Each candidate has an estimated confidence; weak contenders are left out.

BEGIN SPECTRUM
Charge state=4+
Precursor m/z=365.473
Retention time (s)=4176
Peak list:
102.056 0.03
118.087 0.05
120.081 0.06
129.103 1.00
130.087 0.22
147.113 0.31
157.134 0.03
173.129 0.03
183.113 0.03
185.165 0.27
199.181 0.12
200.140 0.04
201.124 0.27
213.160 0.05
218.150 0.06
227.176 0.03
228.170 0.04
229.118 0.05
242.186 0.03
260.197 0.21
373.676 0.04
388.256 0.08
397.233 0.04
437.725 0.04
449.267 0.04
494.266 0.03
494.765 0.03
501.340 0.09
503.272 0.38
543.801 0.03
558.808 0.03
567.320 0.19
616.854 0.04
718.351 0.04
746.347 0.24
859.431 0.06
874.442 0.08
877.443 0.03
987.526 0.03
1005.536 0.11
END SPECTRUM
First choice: ILVKPDRTFEIK
Probability correct: 0.99
Runners-up: nothing close
Monoisotopic mass: 1457.8606 Da
Matched intensity: 77%
Bonds covered: 7 of 11
Protein's organism: Homo sapiens
Neutral mass: 1457.863 Da
Explained peaks: y1 at 147.113; y2 at 260.197; y6²⁺ at 397.233; y8 at 1005.536; y8²⁺ at 503.272; y9²⁺ at 567.320; y10²⁺ at 616.854; y11³⁺ at 449.267; b2 at 227.176; y1-H2O at 129.103; y1-NH3 at 130.087; y2-H2O at 242.186; y8-H2O at 987.526; y8-H2O²⁺ at 494.266; y9-NH3²⁺ at 558.808; a2 at 199.181; int(LV-CO) at 185.165; int(LV) at 213.160; int(VK) at 228.170; int(PDRTFE) at 746.347; E immonium at 102.056; F immonium at 120.081; y8-H2O²⁺ M+1 at 494.765

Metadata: Sample organism: Homo sapiens. Experimental condition: method: Q Exactive, LC-MS/MS. Proteins were cut into peptides with trypsin. Fragmentation method: HCD.